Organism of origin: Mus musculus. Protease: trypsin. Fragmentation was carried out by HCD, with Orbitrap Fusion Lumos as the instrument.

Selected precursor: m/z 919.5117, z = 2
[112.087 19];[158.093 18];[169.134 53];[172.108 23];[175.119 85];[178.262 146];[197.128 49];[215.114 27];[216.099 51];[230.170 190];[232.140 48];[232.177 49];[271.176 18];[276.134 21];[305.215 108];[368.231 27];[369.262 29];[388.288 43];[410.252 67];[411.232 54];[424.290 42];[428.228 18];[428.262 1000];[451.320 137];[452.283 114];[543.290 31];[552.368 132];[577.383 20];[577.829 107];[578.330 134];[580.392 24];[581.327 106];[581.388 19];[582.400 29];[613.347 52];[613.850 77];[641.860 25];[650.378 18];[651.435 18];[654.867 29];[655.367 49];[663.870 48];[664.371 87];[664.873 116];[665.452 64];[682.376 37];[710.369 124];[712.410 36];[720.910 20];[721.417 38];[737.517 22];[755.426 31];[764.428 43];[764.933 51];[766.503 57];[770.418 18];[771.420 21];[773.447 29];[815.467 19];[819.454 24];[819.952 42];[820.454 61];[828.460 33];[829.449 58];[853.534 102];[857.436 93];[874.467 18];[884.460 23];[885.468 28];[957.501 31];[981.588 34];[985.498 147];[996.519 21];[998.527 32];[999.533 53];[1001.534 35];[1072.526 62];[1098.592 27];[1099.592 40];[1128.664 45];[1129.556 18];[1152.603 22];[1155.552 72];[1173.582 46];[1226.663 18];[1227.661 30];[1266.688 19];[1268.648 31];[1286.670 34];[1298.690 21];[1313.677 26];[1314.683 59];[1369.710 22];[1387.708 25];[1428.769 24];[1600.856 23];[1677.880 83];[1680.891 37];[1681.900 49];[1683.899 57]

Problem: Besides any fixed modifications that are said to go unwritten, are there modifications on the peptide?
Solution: Yes, it bears a TMTpro tag on the N-terminus and a TMTpro tag on K10.

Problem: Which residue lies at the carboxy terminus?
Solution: Residue: lysine (K).

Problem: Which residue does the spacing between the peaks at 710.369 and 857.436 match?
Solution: The two peaks differ by 147.067; this matches phenylalanine (F), residue mass 147.068.

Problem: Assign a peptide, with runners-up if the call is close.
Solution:
1. (tmtpro)-FEEFQSTLTK(tmtpro)	very strong

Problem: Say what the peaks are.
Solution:
- 305.215: intact tag
- 424.290: a1
- 451.320: y1
- 452.283: b1
- 552.368: y2
- 581.327: b2
- 665.452: y3
- 682.376: a3
- 710.369: b3
- 766.503: y4
- 853.534: y5
- 857.436: b4
- 957.501: a5
- 981.588: y6
- 985.498: b5
- 1072.526: b6
- 1128.664: y7
- 1155.552: b7-H2O
- 1173.582: b7
- 1268.648: b8-H2O
- 1286.670: b8
- 1369.710: b9-H2O
- 1387.708: b9
Probably mixed in: (tmtpro)-K(tmtpro)AC(cam)ADATLSQITNNIDPVGR [z=3] - y1 175.119, y2 232.140, y4 428.262, y5 543.290, y7 770.418, y8 884.460, y10 1098.592, y12 1313.677